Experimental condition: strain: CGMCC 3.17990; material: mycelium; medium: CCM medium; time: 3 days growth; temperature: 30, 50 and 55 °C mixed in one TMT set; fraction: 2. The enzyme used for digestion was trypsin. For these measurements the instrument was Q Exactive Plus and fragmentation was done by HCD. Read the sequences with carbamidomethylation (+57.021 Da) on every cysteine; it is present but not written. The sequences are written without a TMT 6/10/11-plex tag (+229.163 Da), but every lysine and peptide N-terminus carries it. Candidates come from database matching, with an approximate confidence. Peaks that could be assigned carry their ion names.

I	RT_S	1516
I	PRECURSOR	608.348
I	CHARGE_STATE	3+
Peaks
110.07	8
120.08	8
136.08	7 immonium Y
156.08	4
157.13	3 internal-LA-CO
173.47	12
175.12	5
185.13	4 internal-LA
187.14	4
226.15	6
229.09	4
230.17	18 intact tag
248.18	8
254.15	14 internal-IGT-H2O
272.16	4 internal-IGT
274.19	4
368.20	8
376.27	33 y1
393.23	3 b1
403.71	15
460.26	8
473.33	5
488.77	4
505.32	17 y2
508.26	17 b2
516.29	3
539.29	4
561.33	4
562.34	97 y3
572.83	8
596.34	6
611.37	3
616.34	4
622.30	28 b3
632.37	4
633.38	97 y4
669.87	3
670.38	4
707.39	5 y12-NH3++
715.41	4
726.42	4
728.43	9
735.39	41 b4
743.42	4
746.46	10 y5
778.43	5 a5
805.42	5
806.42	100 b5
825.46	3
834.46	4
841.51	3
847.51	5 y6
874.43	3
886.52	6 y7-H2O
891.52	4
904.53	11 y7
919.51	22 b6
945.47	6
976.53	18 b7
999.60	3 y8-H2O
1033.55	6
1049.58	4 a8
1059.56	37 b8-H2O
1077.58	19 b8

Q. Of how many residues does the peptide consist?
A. Length: 13 residues.

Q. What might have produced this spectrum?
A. {"YN(deam)NLAIGTIAGEK": "98%"}